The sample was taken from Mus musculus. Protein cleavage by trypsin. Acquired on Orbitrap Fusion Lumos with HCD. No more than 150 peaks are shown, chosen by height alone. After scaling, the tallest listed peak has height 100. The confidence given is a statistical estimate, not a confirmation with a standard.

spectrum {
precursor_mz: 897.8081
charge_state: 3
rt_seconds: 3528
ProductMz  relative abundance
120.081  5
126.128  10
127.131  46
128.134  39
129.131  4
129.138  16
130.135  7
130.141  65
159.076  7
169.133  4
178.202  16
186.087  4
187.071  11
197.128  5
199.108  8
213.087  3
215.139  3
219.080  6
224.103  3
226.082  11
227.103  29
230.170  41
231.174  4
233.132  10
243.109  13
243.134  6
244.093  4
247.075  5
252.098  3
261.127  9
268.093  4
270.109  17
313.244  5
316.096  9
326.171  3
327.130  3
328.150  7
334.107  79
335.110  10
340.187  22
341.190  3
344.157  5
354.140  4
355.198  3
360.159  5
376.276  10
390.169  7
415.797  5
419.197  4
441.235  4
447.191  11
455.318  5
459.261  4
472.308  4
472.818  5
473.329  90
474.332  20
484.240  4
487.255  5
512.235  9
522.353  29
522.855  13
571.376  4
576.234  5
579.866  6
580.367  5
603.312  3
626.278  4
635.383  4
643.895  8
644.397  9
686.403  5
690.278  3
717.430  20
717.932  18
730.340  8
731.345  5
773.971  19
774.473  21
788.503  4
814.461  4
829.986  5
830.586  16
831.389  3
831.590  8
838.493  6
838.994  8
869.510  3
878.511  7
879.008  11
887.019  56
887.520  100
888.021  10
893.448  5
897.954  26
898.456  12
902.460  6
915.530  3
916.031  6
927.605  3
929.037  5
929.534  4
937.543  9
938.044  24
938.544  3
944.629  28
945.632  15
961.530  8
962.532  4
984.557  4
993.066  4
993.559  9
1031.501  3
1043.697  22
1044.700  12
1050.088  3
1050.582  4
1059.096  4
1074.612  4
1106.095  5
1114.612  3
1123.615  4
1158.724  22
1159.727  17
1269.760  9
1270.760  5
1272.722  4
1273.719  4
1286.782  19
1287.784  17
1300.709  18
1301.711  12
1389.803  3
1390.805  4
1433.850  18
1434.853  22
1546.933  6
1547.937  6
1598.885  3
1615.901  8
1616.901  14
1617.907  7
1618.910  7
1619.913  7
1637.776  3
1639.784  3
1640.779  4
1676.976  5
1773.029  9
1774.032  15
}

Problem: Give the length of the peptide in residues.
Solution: It has 19 residues.

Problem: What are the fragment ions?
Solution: 120.081 is imm F; 126.128 is reporter; 127.131 is reporter; 128.134 is reporter; 129.131 is reporter; 129.138 is reporter; 130.135 is reporter; 130.141 is reporter; 159.076 is a2; 187.071 is b2; 199.108 is TP internal; 215.139 is LE-CO internal; 219.080 is AM[+15.9949] internal; 226.082 is EN-H2O internal; 227.103 is PE internal; 230.170 is cleaved tag; 231.174 is cleaved tag isotope; 233.132 is M[+15.9949]L-CO internal; 243.109 is NQ internal; 243.134 is LE internal; 244.093 is EN internal; 261.127 is M[+15.9949]L internal; 270.109 is b3-CH4SO; 316.096 is b3-H2O; 328.150 is TPE internal; 334.107 is b3; 335.110 is b3 isotope; 340.187 is PEL internal; 341.190 is PEL internal isotope; 344.157 is NQT internal; 376.276 is y1; 390.169 is M[+15.9949]LE internal; 415.797 is y3++; 419.197 is a4; 441.235 is TPEL internal; 447.191 is b4; 455.318 is y2-H2O; 472.308 is NK[+229.1629] internal; 472.818 is y4++; 473.329 is y2; 474.332 is y2 isotope; 487.255 is PELF internal; 512.235 is b5-CH4SO; 522.353 is y5++; 522.855 is y5++ isotope; 571.376 is VNK[+229.1629] internal; 576.234 is b5; 579.866 is y6++; 580.367 is y6++ isotope; 626.278 is b6-CH4SO; 635.383 is y7-NH3++; 643.895 is y7++; 644.397 is y7++ isotope; 686.403 is DVNK[+229.1629] internal; 690.278 is b6; 717.430 is y8++; 717.932 is y8++ isotope; 730.340 is PELFQD internal; 731.345 is PELFQD internal isotope; 773.971 is y9++; 774.473 is y9++ isotope; 829.986 is y10-NH3++; 830.586 is y3; 831.590 is y3 isotope; 838.493 is y10++; 838.994 is y10++ isotope; 878.511 is y11-NH3++; 879.008 is y11-NH3++ isotope; 887.019 is y11++; 887.520 is y11++ isotope; 888.021 is y11++ 2nd isotope; 927.605 is y4-NH3; 929.037 is y12-NH3++; 929.534 is y12-NH3++ isotope; 937.543 is y12++; 944.629 is y4; 945.632 is y4 isotope; 993.066 is y13-NH3++; 993.559 is y13-NH3++ isotope; 1043.697 is y5; 1044.700 is y5 isotope; 1050.088 is y14-NH3++; 1050.582 is y14-NH3++ isotope; 1158.724 is y6; 1159.727 is y6 isotope; 1269.760 is y7-NH3; 1270.760 is y7-NH3 isotope; 1286.782 is y7; 1287.784 is y7 isotope; 1433.850 is y8; 1434.853 is y8 isotope; 1546.933 is y9; 1547.937 is y9 isotope; 1773.029 is y11; 1774.032 is y11 isotope

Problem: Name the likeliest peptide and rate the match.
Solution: DAM[+15.9949]LENQTPELFQDVNK[+229.1629]PK[+229.1629] (0.99)

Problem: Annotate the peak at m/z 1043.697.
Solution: m/z 1043.697 is y5: the last 5 residues (VNKPK), charge 1+.